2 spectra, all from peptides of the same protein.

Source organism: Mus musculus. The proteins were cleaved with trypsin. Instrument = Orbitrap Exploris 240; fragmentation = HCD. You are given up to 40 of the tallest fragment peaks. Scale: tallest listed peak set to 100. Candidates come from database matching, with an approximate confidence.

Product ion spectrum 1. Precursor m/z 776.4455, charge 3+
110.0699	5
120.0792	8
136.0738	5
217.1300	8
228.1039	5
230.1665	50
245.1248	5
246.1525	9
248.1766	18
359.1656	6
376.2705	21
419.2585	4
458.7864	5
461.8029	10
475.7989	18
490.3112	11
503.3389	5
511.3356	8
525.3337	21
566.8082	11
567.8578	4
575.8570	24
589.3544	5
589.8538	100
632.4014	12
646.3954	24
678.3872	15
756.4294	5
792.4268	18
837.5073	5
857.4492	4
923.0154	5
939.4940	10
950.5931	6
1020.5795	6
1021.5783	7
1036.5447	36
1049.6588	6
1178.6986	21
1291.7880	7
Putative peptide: [TMT6plex]-YSK[TMT6plex]IVEIPFNSTNK[TMT6plex]
Match confidence: secure
Matched peaks: 120.08 = Imm-F | 136.07 = Imm-Y | 217.13 = internal PF-CO | 230.17 = tag ion | 245.12 = internal PF | 359.17 = internal PFN | 376.27 = y1 | 419.26 = b3^2 | 475.80 = b4^2 | 490.31 = y2 | 525.33 = b5^2 | 566.81 = y8-NH3^2 | 589.85 = b6^2 | 646.40 = b7^2 | 678.39 = y4 | 792.43 = y5 | 837.51 = b3 | 939.49 = y6 | 950.59 = b4 | 1036.54 = y7 | 1049.66 = b5 | 1178.70 = b6 | 1291.79 = b7

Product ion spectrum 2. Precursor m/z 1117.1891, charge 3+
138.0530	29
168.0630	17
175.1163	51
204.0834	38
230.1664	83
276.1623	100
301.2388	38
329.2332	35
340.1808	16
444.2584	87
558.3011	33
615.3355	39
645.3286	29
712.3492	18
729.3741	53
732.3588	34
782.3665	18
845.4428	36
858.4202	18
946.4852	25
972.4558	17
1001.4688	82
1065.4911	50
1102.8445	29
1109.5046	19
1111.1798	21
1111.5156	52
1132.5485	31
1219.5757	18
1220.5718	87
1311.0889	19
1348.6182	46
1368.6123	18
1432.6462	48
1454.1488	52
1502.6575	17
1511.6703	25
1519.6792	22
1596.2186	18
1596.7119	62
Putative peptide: [TMT6plex]-VDNSSLTGESEPQTRSPDFTNENPLETR
Match confidence: secure
Matched peaks: 175.12 = y1 | 230.17 = tag ion | 276.16 = y2 | 301.24 = a1 | 329.23 = b1 | 340.18 = internal PLE | 444.26 = b2 | 558.30 = b3 | 615.34 = y5 | 645.33 = b4 | 712.35 = y6-NH3 | 729.37 = y6 | 732.36 = b5 | 845.44 = b6 | 858.42 = y7 | 946.49 = b7 | 972.46 = y8 | 1001.47 = y17^2 | 1065.49 = b18^2 | 1109.50 = y19^2 | 1111.18 = precursor-H2O^3 | 1111.52 = precursor-NH3^3 | 1132.55 = b9 | 1219.58 = b10 | 1220.57 = y10 | 1311.09 = b22^2 | 1348.62 = b11 | 1432.65 = y12 | 1502.66 = y13-NH3 | 1519.68 = y13

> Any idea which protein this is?
Sodium/potassium-transporting ATPase subunit alpha-1 (Atp1a1, Q8VDN2).

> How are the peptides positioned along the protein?
VDNSSLTGESEPQTRSPDFTNENPLETR (213-240), YSKIVEIPFNSTNK (474-487).

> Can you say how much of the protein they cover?
42 of 1023 residues (4%).